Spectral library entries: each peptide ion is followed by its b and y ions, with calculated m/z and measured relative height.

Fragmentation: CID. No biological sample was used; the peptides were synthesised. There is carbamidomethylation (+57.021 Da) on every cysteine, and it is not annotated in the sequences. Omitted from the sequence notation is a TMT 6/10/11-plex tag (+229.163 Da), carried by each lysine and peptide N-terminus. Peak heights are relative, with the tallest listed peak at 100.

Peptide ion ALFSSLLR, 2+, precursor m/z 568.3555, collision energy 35
175.119 : 27 y1
288.203 : 4 y2
301.207 : 42 b1
401.287 : 4 y3
414.291 : 35 b2
488.319 : 8 y4
561.360 : 19 b3
575.351 : 14 y5
648.392 : 15 b4
722.420 : 47 y6
735.424 : 51 b5
835.504 : 54 y7
848.508 : 100 b6
961.592 : 77 b7

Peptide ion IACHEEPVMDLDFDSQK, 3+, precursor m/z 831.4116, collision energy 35
343.254 : 3 b1
356.194 : 3 b4^2
376.276 : 10 y1
414.291 : 2 b2
420.715 : 8 b5^2
485.237 : 29 b6^2
504.334 : 9 y2
533.763 : 15 b7^2
574.322 : 9 b3
583.297 : 33 b8^2
591.366 : 32 y3
648.818 : 15 b9^2
664.324 : 2 y9^2
706.393 : 100 y4
711.381 : 9 b4
762.873 : 42 b11^2
820.387 : 42 b12^2
840.424 : 8 b5
853.462 : 30 y5
893.921 : 22 b13^2
951.434 : 39 b14^2
959.956 : 1 y14^2
968.489 : 35 y6
969.466 : 49 b6
994.950 : 6 b15^2
1058.979 : 15 b16^2
1081.573 : 12 y7
1165.587 : 3 b8
1196.600 : 13 y8
1296.628 : 1 b9
1327.640 : 9 y9
1411.655 : 1 b10
1523.761 : 6 y11
1524.739 : 5 b11

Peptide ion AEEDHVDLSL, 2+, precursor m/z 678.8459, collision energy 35
219.134 : 1 y2
406.193 : 24 b5^2
430.250 : 2 b2
447.245 : 1 y4
455.727 : 17 b6^2
464.225 : 1 y8^2
513.240 : 100 b7^2
546.313 : 2 y5
559.292 : 5 b3
569.783 : 90 b8^2
613.299 : 44 b9^2
674.319 : 3 b4
798.399 : 1 y7
811.378 : 11 b5
910.447 : 12 b6
1025.474 : 3 b7

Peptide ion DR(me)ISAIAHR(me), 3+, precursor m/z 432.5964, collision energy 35
163.600 : 2 y2^2
189.135 : 82 y1
199.119 : 3 y3^2
255.661 : 7 y4^2
258.161 : 20 b2^2
291.180 : 4 y5^2
314.703 : 3 b3^2
326.194 : 13 y2
334.696 : 7 y6^2
345.197 : 28 b1
358.219 : 12 b4^2
391.238 : 6 y7^2
393.737 : 13 b5^2
397.231 : 52 y3
450.279 : 25 b6^2
476.296 : 27 y8^2
485.798 : 94 b7^2
510.315 : 26 y4
515.314 : 1 b2
554.327 : 100 b8^2
581.352 : 20 y5
628.398 : 1 b3
668.384 : 17 y6
781.468 : 8 y7
786.467 : 2 b5
899.551 : 7 b6
970.588 : 56 b7

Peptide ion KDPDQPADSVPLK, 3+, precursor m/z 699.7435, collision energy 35
294.218 : 4 b1^2
351.731 : 64 b2^2
376.276 : 11 y1
400.258 : 2 b3^2
457.771 : 84 b4^2
489.360 : 3 y2
521.800 : 23 b5^2
528.319 : 1 y8^2
570.327 : 4 b6^2
586.413 : 100 y3
587.428 : 28 b1
592.348 : 4 y9^2
605.845 : 8 b7^2
663.359 : 54 b8^2
685.481 : 10 y4
702.455 : 2 b2
706.875 : 21 b9^2
756.409 : 78 b10^2
772.513 : 18 y5
804.935 : 2 b11^2
861.477 : 2 b12^2
887.540 : 12 y6
914.535 : 6 b4
958.577 : 2 y7
1042.593 : 6 b5
1055.630 : 7 y8
1183.688 : 12 y9
1395.768 : 8 y11
1511.811 : 1 b10

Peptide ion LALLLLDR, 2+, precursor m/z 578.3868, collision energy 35
175.119 : 29 y1
290.146 : 3 y2
315.203 : 13 y5^2
343.254 : 26 b1
403.230 : 5 y3
414.291 : 26 b2
516.314 : 11 y4
527.375 : 37 b3
629.398 : 14 y5
640.460 : 65 b4
742.482 : 19 y6
753.544 : 68 b5
813.519 : 53 y7
866.628 : 25 b6
981.655 : 100 b7

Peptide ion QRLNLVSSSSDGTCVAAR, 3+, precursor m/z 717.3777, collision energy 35
246.156 : 1 y2
257.669 : 4 b2^2
288.650 : 3 y5^2
314.211 : 1 b3^2
317.193 : 5 y3
358.229 : 5 b1
367.684 : 4 y7^2
371.232 : 13 b4^2
416.262 : 8 y4
427.774 : 19 b5^2
468.714 : 7 y9^2
477.308 : 25 b6^2
512.230 : 11 y10^2
514.330 : 3 b2
520.824 : 27 b7^2
555.746 : 12 y11^2
564.340 : 13 b8^2
576.292 : 13 y5
599.262 : 19 y12^2
607.856 : 27 b9^2
627.414 : 4 b3
648.796 : 3 y13^2
651.372 : 27 b10^2
677.340 : 11 y6
705.338 : 44 y14^2
708.886 : 100 b11^2
734.361 : 83 y7
737.397 : 12 b12^2
741.457 : 3 b4
762.360 : 4 y15^2
787.920 : 15 b13^2
818.902 : 3 y16^2
849.388 : 20 y8
854.541 : 16 b5
867.936 : 24 b14^2
896.952 : 8 y17^2
917.470 : 17 b15^2
936.420 : 27 y9
952.989 : 16 b16^2
953.609 : 27 b6
988.507 : 32 b17^2
1023.452 : 16 y10
1040.641 : 7 b7
1110.484 : 12 y11
1127.673 : 3 b8
1197.516 : 24 y12
1214.705 : 1 b9
1296.585 : 5 y13
1473.786 : 1 b12